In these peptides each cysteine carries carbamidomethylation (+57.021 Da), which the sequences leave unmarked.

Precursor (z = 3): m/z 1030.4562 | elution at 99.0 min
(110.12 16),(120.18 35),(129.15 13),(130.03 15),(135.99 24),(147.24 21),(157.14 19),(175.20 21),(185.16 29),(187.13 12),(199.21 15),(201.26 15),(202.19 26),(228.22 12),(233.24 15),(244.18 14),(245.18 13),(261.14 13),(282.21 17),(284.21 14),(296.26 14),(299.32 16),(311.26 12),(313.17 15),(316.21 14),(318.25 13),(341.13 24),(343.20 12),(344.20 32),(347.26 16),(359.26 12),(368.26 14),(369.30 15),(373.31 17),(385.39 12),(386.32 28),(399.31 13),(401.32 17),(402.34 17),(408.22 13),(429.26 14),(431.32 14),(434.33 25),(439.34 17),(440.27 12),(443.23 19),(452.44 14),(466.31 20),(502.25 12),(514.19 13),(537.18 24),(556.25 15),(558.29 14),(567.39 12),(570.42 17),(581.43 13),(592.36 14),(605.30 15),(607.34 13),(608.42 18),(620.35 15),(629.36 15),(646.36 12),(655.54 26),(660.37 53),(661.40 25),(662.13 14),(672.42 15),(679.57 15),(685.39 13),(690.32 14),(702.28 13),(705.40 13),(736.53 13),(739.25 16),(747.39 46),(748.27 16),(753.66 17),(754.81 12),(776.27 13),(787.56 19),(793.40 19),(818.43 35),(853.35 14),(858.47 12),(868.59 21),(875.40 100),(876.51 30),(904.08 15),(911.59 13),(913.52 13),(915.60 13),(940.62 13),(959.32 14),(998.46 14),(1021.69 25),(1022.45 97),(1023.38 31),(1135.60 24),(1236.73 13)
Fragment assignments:
y1	147.24
y3	347.26
y4	434.33
y6	660.37
y7	747.39
y8	818.43
y9	875.40
y10	1022.45
y11	1135.60
y12	1236.73
b2	202.19
b4	386.32
b6	646.36
b7	793.40
y1-H2O	129.15
y9-NH3	858.47
b7-NH3	776.27
b3-NH3 or y5^2	282.21
F immonium	120.18
Y immonium	135.99
y6 13C	661.40
y7 13C	748.27
y9 13C	876.51
y10 13C	1023.38
Call: SNPSPYM(ox)FFM(ox)QDNDFTLFGASPESSLK 0.99
Mods: oxidation on M7 and oxidation on M10 | Chemical formula: C138H197N31O46S2 | Bond coverage: 14 of 26 | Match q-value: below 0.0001 | Measured neutral mass: 3088.347 Da | Order not fixed by the main ion series: S1-N2, P3-S4, P5-Y6, F8-F15, P22-E23, S25-L26

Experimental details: Sample: Salmonella phage SPN3US. The digest was prepared with trypsin. The mass spectrometer used for acquisition was Orbitrap Fusion Lumos. Fragments were measured at unit resolution, so match them within 0.5 m/z.